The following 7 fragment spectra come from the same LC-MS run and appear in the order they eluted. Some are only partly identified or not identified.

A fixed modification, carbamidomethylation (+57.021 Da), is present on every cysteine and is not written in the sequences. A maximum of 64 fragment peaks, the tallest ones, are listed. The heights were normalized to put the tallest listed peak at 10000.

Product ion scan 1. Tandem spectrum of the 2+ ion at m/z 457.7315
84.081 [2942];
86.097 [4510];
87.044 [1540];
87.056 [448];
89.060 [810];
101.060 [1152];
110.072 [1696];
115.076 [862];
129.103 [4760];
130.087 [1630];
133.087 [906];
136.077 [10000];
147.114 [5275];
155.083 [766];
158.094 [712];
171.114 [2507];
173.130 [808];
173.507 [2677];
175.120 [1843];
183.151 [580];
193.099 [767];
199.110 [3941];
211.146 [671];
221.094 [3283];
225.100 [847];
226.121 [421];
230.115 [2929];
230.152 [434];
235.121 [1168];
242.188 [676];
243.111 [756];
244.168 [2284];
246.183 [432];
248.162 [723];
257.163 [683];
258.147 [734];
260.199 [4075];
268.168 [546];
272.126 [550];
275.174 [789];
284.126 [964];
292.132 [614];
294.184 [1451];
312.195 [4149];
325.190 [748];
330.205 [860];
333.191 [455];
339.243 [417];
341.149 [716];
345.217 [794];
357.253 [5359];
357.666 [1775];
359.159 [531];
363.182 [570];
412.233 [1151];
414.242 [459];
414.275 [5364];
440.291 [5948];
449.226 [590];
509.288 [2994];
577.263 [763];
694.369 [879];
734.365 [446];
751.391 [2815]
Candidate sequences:
* YGANPHQK | 0.99
Elemental formula: C40H59N13O12 | Precursor error: +8.6 ppm | Protein match: Bifunctional purine biosynthesis protein ADE17 (ADE17, P38009) | Residues: 207-214
Labelled peaks: 147.11 y_1 | 275.17 y_2 | 412.23 y_3 | 509.29 y_4 | 694.37 y_6 | 751.39 y_7 | 221.09 b_2 | 292.13 b_3 | 129.10 y_1-H2O | 130.09 y_1-NH3 | 257.16 y_2-H2O | 258.15 y_2-NH3 | 734.37 y_7-NH3 | 193.10 a_2 | 243.11 int GAN | 363.18 int PHQ | 84.08 Imm-K-NH3 | 87.06 Imm-N | 110.07 Imm-H | 136.08 Imm-Y

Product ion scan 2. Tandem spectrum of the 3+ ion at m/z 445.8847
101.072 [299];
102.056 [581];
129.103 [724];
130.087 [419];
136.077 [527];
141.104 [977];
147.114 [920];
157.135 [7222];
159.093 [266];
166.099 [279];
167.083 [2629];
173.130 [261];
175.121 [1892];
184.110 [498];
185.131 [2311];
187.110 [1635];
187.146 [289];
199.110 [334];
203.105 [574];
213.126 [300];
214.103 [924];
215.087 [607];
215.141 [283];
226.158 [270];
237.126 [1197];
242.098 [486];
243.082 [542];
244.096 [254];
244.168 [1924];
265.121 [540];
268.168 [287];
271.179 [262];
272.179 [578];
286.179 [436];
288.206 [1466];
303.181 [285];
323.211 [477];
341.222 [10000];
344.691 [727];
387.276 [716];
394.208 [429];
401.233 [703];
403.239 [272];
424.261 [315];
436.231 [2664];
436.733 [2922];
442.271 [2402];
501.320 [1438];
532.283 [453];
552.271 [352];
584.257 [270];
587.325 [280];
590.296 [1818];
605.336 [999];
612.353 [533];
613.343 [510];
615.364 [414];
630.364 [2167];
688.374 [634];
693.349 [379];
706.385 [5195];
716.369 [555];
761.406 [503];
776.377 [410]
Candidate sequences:
* DVEDALDKDSTK | 0.30
* anything else | 0.70
Labelled peaks: 147.11 y_1 | 693.35 y_6 | 129.10 y_1-H2O | 130.09 y_1-NH3 | 159.09 y_3-H2O²⁺ | 552.27 y_10-H2O²⁺ | 187.11 a_2 | 102.06 Imm-E

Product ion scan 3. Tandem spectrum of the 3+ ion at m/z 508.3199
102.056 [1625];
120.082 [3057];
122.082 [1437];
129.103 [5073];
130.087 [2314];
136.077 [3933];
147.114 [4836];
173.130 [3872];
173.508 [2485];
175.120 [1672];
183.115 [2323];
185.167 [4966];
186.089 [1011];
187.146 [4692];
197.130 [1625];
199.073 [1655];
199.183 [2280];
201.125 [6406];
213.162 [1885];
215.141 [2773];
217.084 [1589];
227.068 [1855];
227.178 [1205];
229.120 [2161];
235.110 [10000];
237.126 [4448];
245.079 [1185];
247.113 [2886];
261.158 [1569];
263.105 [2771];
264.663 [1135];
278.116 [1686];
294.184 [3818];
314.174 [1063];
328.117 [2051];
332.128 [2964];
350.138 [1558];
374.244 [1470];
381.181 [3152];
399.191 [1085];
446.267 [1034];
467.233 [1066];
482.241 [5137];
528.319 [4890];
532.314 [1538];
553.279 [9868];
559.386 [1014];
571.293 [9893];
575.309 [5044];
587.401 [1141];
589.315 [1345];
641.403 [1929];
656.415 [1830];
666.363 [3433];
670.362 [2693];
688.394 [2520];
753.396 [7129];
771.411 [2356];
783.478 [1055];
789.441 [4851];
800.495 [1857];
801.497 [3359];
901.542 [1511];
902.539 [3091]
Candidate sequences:
* KVIGAVNTVIPLGNK | 0.80
* anything else | 0.20
Labelled peaks: 147.11 y_1 | 261.16 y_2 | 528.32 y_5 | 264.66 y_5²⁺ | 641.40 y_6 | 783.48 b_8 | 129.10 y_1-H2O | 130.09 y_1-NH3

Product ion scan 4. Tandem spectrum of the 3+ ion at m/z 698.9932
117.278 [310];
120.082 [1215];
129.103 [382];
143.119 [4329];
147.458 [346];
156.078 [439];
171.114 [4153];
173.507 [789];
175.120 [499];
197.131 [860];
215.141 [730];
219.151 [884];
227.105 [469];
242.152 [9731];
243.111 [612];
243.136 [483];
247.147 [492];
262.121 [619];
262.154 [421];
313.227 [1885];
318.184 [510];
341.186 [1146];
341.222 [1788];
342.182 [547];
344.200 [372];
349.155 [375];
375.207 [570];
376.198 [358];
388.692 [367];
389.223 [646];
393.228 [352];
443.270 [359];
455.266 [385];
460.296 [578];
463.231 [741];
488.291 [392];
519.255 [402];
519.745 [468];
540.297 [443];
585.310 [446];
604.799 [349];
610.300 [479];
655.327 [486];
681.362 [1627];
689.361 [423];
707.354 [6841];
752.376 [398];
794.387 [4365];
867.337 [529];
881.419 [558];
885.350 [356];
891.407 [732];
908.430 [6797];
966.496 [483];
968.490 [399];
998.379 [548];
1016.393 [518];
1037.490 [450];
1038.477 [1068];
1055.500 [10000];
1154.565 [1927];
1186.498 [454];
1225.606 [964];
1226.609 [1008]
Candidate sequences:
* EIEEHCSMLGLDPEIVSH | 0.90
Elemental formula: C88H139N23O32S2 | Precursor error: +8.6 ppm | Protein match: Elongation factor 3A (YEF3, P16521) | Residues: 874-891
Labelled peaks: 156.08 y_1 | 243.11 y_2 | 342.18 y_3 | 455.27 y_4 | 681.36 y_6 | 341.19 y_6²⁺ | 966.50 y_9 | 540.30 y_10²⁺ | 243.14 b_2 | 885.35 b_7 | 1016.39 b_8 | 1186.50 b_10 | 867.34 b_7-H2O | 998.38 b_8-H2O | 215.14 a_2

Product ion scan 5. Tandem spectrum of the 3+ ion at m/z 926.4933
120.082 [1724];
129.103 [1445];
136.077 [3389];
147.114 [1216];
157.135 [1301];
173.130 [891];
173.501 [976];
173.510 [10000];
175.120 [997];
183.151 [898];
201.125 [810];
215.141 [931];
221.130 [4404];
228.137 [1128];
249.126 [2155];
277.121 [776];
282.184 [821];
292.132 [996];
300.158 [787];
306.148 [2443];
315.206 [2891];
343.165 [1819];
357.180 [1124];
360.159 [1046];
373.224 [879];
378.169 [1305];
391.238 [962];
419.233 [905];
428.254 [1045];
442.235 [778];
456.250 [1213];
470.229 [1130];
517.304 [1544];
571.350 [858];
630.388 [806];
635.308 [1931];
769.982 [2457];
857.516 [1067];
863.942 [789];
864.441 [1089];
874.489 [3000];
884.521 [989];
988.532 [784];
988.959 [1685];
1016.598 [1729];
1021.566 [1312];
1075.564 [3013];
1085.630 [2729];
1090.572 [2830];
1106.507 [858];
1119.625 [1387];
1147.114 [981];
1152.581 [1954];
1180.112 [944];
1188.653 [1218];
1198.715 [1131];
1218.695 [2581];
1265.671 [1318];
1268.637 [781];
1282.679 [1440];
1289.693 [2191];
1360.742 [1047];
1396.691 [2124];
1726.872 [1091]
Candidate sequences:
* TFGIYDKPSDLNNNLDLNLITTPAK | 0.90
Elemental formula: C124H197N31O41 | Precursor error: +10.7 ppm | Protein match: Probable oxidoreductase AIM17 (AIM17, P23180) | Residues: 357-381
Labelled peaks: 147.11 y_1 | 315.21 y_3 | 517.30 y_5 | 630.39 y_6 | 857.52 y_8 | 1085.63 y_10 | 1198.72 y_11 | 1180.11 y_21²⁺ | 249.13 b_2 | 306.15 b_3 | 419.23 b_4 | 129.10 y_1-H2O | 201.13 y_2-NH3 | 221.13 a_2 | 391.24 a_4 | 300.16 int TTP | 343.17 int DLN | 456.25 int NLDL | 120.08 Imm-F | 136.08 Imm-Y

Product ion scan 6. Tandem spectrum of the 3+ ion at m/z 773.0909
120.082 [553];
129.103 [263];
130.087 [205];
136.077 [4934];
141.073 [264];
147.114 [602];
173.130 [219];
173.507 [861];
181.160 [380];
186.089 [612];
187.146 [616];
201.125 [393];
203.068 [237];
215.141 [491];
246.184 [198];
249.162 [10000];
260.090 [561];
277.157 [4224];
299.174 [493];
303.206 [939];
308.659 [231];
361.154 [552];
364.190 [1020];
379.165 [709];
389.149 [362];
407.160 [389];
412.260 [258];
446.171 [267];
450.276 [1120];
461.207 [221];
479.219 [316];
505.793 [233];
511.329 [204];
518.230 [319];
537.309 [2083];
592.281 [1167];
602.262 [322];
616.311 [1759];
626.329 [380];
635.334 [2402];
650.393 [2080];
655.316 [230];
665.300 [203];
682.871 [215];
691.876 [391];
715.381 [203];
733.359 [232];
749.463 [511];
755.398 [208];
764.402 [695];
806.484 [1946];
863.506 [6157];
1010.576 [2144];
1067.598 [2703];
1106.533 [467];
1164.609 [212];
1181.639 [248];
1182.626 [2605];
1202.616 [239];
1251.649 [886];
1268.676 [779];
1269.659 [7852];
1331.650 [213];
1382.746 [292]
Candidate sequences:
* GQILVFTQPLIGNYGVPSGEAR isolated at M+1 | 0.55
* anything else | 0.45
Labelled peaks: 616.31 y_6 | 308.66 y_6²⁺ | 715.38 y_7 | 1106.53 y_11 | 186.09 b_2 | 299.17 b_3 | 412.26 b_4 | 511.33 b_5 | 120.08 Imm-F | 136.08 Imm-Y

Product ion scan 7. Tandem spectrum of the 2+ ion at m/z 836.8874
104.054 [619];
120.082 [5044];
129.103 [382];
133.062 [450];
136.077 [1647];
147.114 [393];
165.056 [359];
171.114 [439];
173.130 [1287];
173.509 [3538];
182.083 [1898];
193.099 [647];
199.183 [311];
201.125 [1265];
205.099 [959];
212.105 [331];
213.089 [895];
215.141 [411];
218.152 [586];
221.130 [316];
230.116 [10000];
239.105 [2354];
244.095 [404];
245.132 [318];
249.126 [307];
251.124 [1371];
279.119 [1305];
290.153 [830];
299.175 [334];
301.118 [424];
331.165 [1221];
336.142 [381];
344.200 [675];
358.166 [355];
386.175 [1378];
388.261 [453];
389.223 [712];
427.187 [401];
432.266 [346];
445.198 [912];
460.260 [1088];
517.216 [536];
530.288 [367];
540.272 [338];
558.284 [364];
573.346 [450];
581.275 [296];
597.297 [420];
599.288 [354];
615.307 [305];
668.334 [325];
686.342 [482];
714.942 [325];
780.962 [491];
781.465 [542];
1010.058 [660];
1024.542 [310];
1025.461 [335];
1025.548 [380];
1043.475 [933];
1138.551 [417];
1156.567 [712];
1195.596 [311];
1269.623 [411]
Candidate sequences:
* SLEDLGAGDQGIMFGY | 0.99
Elemental formula: C73H109N17O26S | Precursor error: +9.1 ppm | Protein match: S-adenosylmethionine synthase 2 (SAM2, P19358) | Residues: 115-130
Labelled peaks: 182.08 y_1 | 239.11 y_2 | 386.18 y_3 | 517.22 y_4 | 201.13 b_2 | 445.20 b_4 | 558.28 b_5 | 615.31 b_6 | 686.34 b_7 | 1043.48 b_11 | 1156.57 b_12 | 427.19 b_4-H2O | 540.27 b_5-H2O | 597.30 b_6-H2O | 668.33 b_7-H2O | 1025.46 b_11-H2O | 1138.55 b_12-H2O | 173.13 a_2 | 530.29 a_5 | 244.10 int AGD | 299.18 int QGI | 301.12 int GDQ | 336.14 int MFG | 358.17 int LED | 104.05 Imm-M | 120.08 Imm-F | 136.08 Imm-Y

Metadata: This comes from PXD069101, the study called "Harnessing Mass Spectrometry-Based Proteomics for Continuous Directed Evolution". Sample source (organism): Saccharomyces cerevisiae. Sample conditions: method: nano C18 LC, Orbitrap Fusion DDA, label-free. Enzyme used for proteolysis: trypsin. The technique used to fragment the peptides was HCD.